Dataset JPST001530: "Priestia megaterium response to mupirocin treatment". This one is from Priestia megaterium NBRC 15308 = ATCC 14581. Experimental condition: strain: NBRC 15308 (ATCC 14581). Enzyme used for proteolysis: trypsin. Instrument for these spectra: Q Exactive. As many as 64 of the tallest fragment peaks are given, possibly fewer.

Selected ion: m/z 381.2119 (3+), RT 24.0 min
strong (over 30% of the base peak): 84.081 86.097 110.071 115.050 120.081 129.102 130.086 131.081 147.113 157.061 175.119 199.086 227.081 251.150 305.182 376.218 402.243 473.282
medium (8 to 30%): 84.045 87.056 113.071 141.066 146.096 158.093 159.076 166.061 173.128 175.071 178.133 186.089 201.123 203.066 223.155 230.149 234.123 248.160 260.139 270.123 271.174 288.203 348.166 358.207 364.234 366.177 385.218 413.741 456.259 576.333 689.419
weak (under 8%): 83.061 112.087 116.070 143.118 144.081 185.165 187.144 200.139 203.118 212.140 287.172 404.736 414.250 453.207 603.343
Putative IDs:
* SDIHLTVAGTK	0.99
Modified residues: none; Elemental formula: C49H84N14O17; Mass error: -0.0 ppm; Share of listed intensity explained: 42%; Protein match: Polyribonucleotide nucleotidyltransferase (pnp, A0A0B6AVR9); Position in protein: 173-183; Neutral mass: 1140.614 Da
Fragment assignments: K-17 immonium (84.081), L/I immonium (86.097), H immonium (110.071), y(2)-17^2+ (116.070), y(1)-18 (129.102), y(1)-17 (130.086), y(1) (147.113), a(2) (175.071), b(2) (203.066), y(2)-18 (230.149), y(2) (248.160), y(3)-18 (287.172), y(3) (305.182), y(4)-18 (358.207), internal IHL (364.234), internal DIH (366.177), y(4) (376.218), y(8)-18^2+ (404.736), y(8)^2+ (413.741), b(4) (453.207), y(6) (576.333), y(7) (689.419)